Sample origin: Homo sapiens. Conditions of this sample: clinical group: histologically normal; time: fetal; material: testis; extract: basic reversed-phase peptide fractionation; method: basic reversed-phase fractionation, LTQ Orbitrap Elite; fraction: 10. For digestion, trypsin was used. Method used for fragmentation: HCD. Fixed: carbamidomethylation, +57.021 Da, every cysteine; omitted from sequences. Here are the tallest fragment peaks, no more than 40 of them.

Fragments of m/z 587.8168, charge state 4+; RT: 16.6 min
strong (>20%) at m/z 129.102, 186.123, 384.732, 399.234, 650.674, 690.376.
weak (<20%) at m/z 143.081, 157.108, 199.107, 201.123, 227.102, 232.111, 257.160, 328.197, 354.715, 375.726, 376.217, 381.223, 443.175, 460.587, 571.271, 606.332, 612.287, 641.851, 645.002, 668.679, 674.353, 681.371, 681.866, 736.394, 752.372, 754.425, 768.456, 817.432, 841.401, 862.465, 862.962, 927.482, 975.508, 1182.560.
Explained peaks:
768.456: y6
384.732: y6 2+
606.332: y10 2+
641.851: y11 2+ +A
690.376: y12 2+ +P
460.587: y12 3+
754.425: y13 2+ +K
862.465: y15 2+ +SE
975.508: y17 2+ +PE
650.674: y17 3+
674.353: y18 3+ +A
143.081: b2 +AA
328.197: b4 +GK
399.234: b5 +A
841.401: b9
157.108: y1-H2O
375.726: y6-H2O 2+
376.217: y6-NH3 2+
681.371: y12-H2O 2+
681.866: y12-NH3 2+
381.223: b5-H2O
186.123: internal GK
199.107: internal PE-CO
201.123: internal SL
227.102: internal PE
257.160: internal AGK
443.175: internal PESE
571.271: internal PESEK
862.962: y15 2+ isotope
Putative peptide: AAGKAPESEKPAQSLDPSRRPR
P(correct): 90%
Chemical formula: C98H166N34O33
Calculated mass: 2347.2357 Da
Share of listed intensity explained: 78%
Residues whose order the peaks leave open: G3-K4, P6-E7, S8-E9, Q13-D16, P17-R22